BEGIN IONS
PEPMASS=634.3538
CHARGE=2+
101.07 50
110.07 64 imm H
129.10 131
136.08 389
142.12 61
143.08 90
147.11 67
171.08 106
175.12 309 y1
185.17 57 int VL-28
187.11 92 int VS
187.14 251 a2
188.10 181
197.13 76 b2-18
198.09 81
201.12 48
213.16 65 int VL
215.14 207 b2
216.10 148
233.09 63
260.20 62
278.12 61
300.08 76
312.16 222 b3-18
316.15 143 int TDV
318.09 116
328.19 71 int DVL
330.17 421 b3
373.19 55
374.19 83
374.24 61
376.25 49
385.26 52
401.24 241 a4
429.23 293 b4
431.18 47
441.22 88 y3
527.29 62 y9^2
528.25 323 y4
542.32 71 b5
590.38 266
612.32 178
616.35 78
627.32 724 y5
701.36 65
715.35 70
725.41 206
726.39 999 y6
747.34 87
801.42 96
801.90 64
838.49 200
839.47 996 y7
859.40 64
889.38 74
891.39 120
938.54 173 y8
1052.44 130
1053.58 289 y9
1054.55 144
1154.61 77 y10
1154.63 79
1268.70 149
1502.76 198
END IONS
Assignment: LTDVLVVSHER (confident, 99%)
Share of listed intensity explained: 59%; Bonds covered: 9 of 10; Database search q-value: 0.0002; Source protein: Sulfurtransferase (sseA, A0A7H8UHI2); Protein's organism: Enterobacter cloacae; Measured neutral mass: 1266.693 Da; Stretches of unproven order: H9-E10

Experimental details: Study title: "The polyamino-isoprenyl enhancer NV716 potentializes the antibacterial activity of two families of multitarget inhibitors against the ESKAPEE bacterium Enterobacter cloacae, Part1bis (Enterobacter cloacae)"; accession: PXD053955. Origin (species): Enterobacter cloacae. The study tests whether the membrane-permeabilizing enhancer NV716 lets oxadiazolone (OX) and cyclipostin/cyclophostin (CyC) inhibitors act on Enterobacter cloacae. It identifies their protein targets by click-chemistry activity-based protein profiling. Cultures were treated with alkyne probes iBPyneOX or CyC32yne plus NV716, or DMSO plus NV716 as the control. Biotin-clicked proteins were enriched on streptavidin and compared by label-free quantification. Proteins were subjected to digestion with trypsin. Source instrument: Q Exactive Plus. Where isotope peaks gave a fragment's charge, it was converted to its singly charged m/z.